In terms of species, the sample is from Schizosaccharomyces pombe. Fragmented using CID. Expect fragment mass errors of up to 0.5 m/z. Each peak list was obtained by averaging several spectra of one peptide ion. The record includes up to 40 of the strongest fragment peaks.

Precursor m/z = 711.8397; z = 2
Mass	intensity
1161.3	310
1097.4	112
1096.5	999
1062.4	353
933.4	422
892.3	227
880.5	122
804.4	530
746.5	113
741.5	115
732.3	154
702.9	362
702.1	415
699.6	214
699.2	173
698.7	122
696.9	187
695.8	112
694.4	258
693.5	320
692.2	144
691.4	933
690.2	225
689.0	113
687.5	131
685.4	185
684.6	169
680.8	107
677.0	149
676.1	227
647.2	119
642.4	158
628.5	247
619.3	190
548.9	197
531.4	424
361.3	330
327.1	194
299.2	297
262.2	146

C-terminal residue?
R, arginine.

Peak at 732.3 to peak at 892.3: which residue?
The gap equals 160.0 and corresponds to cysteine (C) with carbamidomethylation, which has a residue mass of 160.0.

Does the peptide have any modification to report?
Yes. Modification entry: carbamidomethylation on C6.

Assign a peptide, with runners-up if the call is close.
YYYEIC(cam)GIVSR (confidence 99%)

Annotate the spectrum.
y2 = 262.2 | y3 = 361.3 | y5 = 531.4 | y6 = 691.4 | y7 = 804.4 | y8 = 933.4 | y9 = 1096.5 | y9++ = 548.9 | b2 = 327.1 | b4 = 619.3 | b5 = 732.3 | b6 = 892.3 | b8 = 1062.4 | a2 = 299.2 | y9 13C = 1097.4

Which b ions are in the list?
b2, b4, b5, b6 and b8.

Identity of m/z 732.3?
That's b5 at m/z 732.3, in other words the first 5 residues (YYYEI), charge 1+.

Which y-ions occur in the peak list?
y2, y3, y5, y6, y7, y8 and y9.